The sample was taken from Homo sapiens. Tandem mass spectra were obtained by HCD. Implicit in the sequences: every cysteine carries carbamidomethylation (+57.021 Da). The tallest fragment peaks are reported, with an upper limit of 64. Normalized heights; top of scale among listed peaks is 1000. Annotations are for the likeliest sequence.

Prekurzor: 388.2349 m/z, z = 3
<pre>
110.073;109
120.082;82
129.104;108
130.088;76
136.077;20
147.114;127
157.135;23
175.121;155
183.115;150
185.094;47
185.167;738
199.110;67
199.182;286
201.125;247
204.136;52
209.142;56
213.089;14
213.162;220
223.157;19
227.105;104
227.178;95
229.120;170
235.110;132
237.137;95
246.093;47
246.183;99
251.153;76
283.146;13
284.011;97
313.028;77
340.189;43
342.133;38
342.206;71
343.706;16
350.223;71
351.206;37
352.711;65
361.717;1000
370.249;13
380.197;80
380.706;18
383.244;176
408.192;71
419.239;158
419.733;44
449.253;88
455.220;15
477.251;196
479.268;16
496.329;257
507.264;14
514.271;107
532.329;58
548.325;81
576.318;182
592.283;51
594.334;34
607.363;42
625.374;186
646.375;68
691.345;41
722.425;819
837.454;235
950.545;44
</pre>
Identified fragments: 147.114: y1 +K; 246.183: y2 +V; 383.244: y3 +H; 496.329: y4 +L; 625.374: y5 +E; 722.425: y6 +P; 361.717: y6^2; 837.454: y7 +D; 950.545: y8 +L; 213.162: b2 +VL; 129.104: y1-18; 130.088: y1-17; 607.363: y5-18; 352.711: y6-18^2; 185.167: a2; 185.094: int DP-28; 199.110: int PE-28; 199.182: int LL-28; 201.125: int LD-28; 209.142: int HV-28; 213.089: int DP; 223.157: int LH-28; 227.105: int PE; 227.178: int LL; 229.120: int LD; 237.137: int HV; 251.153: int LH; 340.189: int PEL; 342.133: int DPE; 342.206: int LLD; 350.223: int LHV; 380.197: int ELH; 455.220: int LDPE; 477.251: int PELH; 479.268: int ELHV; 576.318: int PELHV; 110.073: imm(H)
Match: VLLDPELHVK
ID confidence: high, 99%
PTMs: none; Molecular formula: C54H91N13O15; Intensity explained: 78%; Protein's organism: Homo sapiens; Neutral mass: 1161.683 Da; Stretches of unproven order: V1-L2